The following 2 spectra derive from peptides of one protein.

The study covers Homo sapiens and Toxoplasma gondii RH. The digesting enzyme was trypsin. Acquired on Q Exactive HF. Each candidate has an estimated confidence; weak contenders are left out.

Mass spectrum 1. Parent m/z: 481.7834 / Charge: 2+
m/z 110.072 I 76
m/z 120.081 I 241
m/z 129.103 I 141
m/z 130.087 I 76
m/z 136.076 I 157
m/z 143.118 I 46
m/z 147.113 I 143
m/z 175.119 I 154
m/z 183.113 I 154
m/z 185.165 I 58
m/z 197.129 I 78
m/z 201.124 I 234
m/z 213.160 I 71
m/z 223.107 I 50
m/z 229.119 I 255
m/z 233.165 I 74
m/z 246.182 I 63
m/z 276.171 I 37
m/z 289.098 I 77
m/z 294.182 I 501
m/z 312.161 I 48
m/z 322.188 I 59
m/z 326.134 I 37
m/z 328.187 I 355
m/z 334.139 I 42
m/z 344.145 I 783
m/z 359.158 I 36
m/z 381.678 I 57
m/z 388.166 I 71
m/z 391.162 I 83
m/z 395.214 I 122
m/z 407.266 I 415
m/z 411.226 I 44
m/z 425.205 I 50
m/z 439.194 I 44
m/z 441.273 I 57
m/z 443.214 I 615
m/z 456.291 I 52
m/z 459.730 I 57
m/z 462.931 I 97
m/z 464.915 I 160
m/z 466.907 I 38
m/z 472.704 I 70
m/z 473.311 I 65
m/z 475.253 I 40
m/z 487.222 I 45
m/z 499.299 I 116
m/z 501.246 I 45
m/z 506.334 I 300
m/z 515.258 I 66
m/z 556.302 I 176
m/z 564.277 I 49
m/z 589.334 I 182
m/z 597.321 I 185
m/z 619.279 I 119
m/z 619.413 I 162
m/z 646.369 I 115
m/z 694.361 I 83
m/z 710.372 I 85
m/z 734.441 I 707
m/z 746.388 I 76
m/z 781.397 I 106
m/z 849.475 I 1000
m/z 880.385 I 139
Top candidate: LDDIVIFK
Estimated probability: 0.99
Other contenders: nothing close
Fragment ions: 120.081 F immonium | 129.103 y1-H2O | 130.087 y1-NH3 | 147.113 y1 | 185.165 int IV-CO | 201.124 a2 | 213.160 int IV | 229.119 b2 | 276.171 y2-H2O | 294.182 y2 | 326.134 b3-H2O | 328.187 int DIV | 344.145 b3 | 407.266 y3 | 441.273 int DIVI | 443.214 int DDIV | 473.311 int IVIF | 506.334 y4 | 556.302 b5 | 619.413 y5 | 734.441 y6 | 849.475 y7

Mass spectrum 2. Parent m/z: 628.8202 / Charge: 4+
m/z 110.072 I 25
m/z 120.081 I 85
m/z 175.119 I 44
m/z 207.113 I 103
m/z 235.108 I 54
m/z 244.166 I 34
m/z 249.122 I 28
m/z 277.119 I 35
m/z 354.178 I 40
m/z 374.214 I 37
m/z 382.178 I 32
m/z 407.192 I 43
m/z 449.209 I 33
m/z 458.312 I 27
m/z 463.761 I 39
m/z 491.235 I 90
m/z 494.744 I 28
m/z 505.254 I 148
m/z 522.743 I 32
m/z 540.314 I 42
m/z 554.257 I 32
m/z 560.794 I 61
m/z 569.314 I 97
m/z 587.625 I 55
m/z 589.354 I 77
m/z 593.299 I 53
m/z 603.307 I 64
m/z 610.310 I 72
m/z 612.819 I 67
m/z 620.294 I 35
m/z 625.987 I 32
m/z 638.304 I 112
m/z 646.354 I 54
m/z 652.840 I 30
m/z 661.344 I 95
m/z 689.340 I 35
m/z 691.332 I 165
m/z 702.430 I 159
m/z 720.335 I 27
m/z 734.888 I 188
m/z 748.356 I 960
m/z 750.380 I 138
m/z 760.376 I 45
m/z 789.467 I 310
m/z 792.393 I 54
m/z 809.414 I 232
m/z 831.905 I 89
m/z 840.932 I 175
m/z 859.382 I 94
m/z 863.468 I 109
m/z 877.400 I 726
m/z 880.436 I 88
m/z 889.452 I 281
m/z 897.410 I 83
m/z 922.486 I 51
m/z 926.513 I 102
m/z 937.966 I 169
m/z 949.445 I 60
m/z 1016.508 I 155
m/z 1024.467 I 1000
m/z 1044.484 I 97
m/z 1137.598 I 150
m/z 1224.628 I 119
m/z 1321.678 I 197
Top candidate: FPQQHPPPDFPSPNHSLMAVLR
Estimated probability: 0.99
Other contenders: nothing close
Fragment ions: 110.072 H immonium | 120.081 F immonium | 175.119 y1 | 354.178 int PQQ | 407.192 int PPPD | 458.312 y4 | 463.761 y8 2+ | 491.235 int PQQH | 522.743 b9 2+ | 554.257 int PPPDF | 560.794 y10-NH3 2+ | 569.314 y10 2+ | 589.354 y5 | 593.299 y16 3+ | 610.310 a5 | 612.819 y11 2+ | 620.294 b5-H2O | 638.304 b5 | 652.840 y12-NH3 2+ | 661.344 y12 2+ | 702.430 y6 | 734.888 y13 2+ | 789.467 y7 | 792.393 y14 2+ | 831.905 y15-H2O 2+ | 840.932 y15 2+ | 880.436 y16-H2O 2+ | 889.452 y16 2+ | 897.410 b16-NH3 2+ | 926.513 y8 | 937.966 y17 2+ | 1044.484 b9 | 1137.598 y10 | 1224.628 y11 | 1321.678 y12

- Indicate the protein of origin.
  Heat shock protein, putative (BN1205_076550, A0A0F7V187, Toxoplasma gondii).

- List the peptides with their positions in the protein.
  FPQQHPPPDFPSPNHSLMAVLR (71-92), LDDIVIFK (766-773).

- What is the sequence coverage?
  The sequence coverage is 30 of 927 residues, equal to 3%.